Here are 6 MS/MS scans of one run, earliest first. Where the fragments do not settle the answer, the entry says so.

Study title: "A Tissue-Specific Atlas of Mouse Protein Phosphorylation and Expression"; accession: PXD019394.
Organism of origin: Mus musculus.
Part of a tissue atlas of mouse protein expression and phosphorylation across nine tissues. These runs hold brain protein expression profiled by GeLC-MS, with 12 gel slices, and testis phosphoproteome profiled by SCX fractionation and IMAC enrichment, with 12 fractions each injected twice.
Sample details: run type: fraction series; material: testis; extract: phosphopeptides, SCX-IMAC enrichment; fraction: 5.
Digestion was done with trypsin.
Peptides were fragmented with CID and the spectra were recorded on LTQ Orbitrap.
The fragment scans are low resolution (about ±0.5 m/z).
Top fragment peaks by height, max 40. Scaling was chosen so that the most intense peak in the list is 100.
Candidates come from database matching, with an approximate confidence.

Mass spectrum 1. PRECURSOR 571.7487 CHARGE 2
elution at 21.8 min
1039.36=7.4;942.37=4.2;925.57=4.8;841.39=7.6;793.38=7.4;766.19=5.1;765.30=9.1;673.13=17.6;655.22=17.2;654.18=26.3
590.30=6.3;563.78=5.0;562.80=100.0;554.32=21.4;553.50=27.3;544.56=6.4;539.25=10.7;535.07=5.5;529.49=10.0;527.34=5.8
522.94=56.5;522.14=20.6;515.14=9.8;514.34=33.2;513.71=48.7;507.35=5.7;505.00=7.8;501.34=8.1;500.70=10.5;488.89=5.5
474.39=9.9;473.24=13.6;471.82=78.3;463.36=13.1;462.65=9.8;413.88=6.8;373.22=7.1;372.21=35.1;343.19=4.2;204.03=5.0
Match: LSC[Carbamidomethyl]QTT[Phospho]PAGK
P(correct): 0.90
Other candidates: LSC[Carbamidomethyl]QT[Phospho]TPAGK, probability 0.10
Peak labels under the best match:
204.03 y(2)
343.19 b(3)-H2O
372.21 y(4)
373.22 y(4) 13C
462.65 y(8)-H2O^2+
471.82 y(8)^2+
522.94 prec-H3PO4^2+
535.07 y(5)-H2O
553.50 y(5)
562.80 prec-H2O^2+
590.30 b(5)
654.18 y(6)
673.13 b(6)-H3PO4
765.30 y(7)-NH3
766.19 y(7)-NH3 13C
841.39 b(8)-H3PO4
942.37 y(8)

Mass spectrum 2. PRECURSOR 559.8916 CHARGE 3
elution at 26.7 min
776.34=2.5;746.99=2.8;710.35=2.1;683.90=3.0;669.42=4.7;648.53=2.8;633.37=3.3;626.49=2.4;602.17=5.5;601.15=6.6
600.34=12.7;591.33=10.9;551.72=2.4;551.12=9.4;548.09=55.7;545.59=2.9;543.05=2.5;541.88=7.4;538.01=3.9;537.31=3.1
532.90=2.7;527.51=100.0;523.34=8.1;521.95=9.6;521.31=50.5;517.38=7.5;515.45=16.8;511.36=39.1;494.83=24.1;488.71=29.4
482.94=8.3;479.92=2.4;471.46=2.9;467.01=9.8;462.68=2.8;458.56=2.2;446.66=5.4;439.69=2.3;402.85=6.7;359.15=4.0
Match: SGS[Phospho]S[Phospho]PGLRDGSGTPSR
P(correct): 0.50
Other candidates: S[Phospho]GSS[Phospho]PGLRDGSGTPSR, probability 0.45
Peak labels under the best match:
359.15 y(3)
402.85 b(8)-H3PO4^2+
467.01 y(9)^2+
488.71 b(10)-H3PO4^2+
517.38 y(5)
523.34 y(10)^2+
527.51 prec-H3PO4^3+
600.34 y(12)^2+
683.90 y(13)^2+
746.99 y(15)-H3PO4^2+
776.34 y(8)

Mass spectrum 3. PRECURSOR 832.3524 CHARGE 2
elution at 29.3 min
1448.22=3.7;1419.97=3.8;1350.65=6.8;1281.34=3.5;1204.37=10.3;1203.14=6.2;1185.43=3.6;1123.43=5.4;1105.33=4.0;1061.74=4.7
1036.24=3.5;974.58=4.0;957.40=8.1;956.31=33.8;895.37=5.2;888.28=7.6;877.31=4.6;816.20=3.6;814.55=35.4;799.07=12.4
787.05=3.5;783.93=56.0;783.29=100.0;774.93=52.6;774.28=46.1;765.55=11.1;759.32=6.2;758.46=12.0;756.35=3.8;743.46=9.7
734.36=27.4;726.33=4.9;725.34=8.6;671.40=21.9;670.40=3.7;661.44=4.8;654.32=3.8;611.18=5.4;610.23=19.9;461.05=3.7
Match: KSS[Phospho]TGS[Phospho]PTSPINAEK
P(correct): 0.55
Other candidates: KS[Phospho]STGS[Phospho]PTSPINAEK, probability 0.25; KSST[Phospho]GS[Phospho]PTSPINAEK, probability 0.15
Peak labels under the best match:
461.05 y(4)
610.23 b(6)-H3PO4
611.18 b(6)-H3PO4 13C
654.32 y(6)-NH3
671.40 y(6)
758.46 y(7)
759.32 y(7) 13C
783.29 prec-H3PO4^2+
787.05 b(7)-H2O
888.28 b(8)-H2O
895.37 b(9)-H3PO4
956.31 y(9)
957.40 y(9) 13C
1123.43 y(10)
1185.43 b(11)-H2O
1281.34 y(12)
1350.65 y(13)-H3PO4

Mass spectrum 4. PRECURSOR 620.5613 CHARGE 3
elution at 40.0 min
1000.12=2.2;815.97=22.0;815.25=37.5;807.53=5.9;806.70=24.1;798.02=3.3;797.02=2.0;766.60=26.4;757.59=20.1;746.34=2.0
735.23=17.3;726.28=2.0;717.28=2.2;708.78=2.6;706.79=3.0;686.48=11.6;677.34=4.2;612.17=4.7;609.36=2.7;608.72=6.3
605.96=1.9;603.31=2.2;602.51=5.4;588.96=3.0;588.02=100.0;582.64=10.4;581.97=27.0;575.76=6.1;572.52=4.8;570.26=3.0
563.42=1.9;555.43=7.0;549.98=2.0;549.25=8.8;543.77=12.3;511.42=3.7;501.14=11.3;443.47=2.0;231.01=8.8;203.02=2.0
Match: TEC[Carbamidomethyl]GSTGS[Phospho]PAS[Phospho]SFHFK
P(correct): 0.20
Other candidates: TEC[Carbamidomethyl]GS[Phospho]TGSPAS[Phospho]SFHFK, probability 0.15; TEC[Carbamidomethyl]GS[Phospho]TGS[Phospho]PASSFHFK, probability 0.15; TEC[Carbamidomethyl]GSTGS[Phospho]PASS[Phospho]FHFK, probability 0.15
Peak labels under the best match:
231.01 b(2)
501.14 y(8)^2+
549.25 b(11)-H3PO4^2+
588.02 prec-H3PO4^3+
686.48 y(13)-H3PO4^2+
726.28 y(13)-H2O^2+
735.23 y(13)^2+ or b(14)-H3PO4^2+
766.60 y(14)-H3PO4^2+
806.70 y(14)-H2O^2+ or y(14)-NH3^2+
815.25 y(14)^2+

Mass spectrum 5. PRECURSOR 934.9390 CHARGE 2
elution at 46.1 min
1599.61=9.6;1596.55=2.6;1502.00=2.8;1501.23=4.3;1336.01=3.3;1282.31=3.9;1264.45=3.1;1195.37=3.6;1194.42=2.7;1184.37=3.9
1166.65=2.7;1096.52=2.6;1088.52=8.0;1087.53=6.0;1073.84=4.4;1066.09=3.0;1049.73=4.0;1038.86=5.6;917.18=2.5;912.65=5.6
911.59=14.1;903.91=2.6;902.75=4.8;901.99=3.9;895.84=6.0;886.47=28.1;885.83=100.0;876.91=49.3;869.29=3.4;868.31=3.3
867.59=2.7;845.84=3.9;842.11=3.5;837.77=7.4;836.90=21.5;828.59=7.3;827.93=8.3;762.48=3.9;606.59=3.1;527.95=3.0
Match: RIPS[Phospho]AVSS[Phospho]PLNSPLDR
P(correct): 0.75
Other candidates: RIPS[Phospho]AVSSPLNS[Phospho]PLDR, probability 0.10; RIPS[Phospho]AVS[Phospho]SPLNSPLDR, probability 0.10
Peak labels under the best match:
885.83 prec-H3PO4^2+
911.59 y(8)
912.65 y(8) 13C
1166.65 y(11)-H3PO4
1184.37 b(11)-H3PO4
1282.31 b(11)
1596.55 b(15)-H3PO4
1599.61 y(14)

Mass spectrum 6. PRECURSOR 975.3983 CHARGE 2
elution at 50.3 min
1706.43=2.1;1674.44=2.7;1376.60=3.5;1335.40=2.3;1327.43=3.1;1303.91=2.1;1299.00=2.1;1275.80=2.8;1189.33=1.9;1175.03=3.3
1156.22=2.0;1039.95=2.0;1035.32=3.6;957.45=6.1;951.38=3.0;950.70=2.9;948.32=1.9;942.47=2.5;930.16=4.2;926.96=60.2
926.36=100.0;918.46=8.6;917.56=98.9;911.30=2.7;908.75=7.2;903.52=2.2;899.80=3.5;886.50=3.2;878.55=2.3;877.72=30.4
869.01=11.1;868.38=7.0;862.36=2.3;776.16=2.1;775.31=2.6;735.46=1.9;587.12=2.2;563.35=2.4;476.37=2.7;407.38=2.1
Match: SRYS[Phospho]SSS[Phospho]LFEQLEEK
P(correct): 0.40
Other candidates: SRYS[Phospho]SS[Phospho]SLFEQLEEK, probability 0.20; S[Phospho]RYSSSS[Phospho]LFEQLEEK, probability 0.10; SRYSS[Phospho]SS[Phospho]LFEQLEEK, probability 0.05
Peak labels under the best match:
775.31 y(6)
926.36 prec-H3PO4^2+
930.16 b(8)-H3PO4
1035.32 y(8)
1376.60 y(11)
1674.44 b(13)
1706.43 y(13)